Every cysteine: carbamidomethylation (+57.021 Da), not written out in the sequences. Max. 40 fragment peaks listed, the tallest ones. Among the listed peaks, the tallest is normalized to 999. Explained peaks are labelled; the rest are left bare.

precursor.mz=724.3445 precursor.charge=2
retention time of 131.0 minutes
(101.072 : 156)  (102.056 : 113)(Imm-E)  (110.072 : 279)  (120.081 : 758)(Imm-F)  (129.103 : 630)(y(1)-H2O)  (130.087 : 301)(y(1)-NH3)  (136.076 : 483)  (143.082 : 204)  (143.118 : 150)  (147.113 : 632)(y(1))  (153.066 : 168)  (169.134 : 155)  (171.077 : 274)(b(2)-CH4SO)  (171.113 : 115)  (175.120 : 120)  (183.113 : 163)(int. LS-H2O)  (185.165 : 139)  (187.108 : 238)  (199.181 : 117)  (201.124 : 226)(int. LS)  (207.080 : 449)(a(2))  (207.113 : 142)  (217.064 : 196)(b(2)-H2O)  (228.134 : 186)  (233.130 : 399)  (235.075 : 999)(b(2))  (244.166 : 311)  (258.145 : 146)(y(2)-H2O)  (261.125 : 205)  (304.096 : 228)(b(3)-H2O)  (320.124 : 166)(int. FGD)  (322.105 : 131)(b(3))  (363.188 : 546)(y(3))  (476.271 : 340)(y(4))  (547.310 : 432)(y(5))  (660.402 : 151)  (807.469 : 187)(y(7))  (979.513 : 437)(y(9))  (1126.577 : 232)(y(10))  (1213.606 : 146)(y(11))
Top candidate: M(ox)SSFGDFIALSEK (confident)
PTMs: oxidation on M1
Chemical formula: C64H98N14O22S
Intensity explained: 68%
Bond coverage: 8 of 12
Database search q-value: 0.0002
From protein: Bifunctional purine biosynthesis protein ATIC (atic-1, Q95QQ4)

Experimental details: Organisms in this study: Caenorhabditis elegans and Homo sapiens. Cleavage enzyme: trypsin. Fragment spectra were generated by HCD and measured on Q Exactive HF.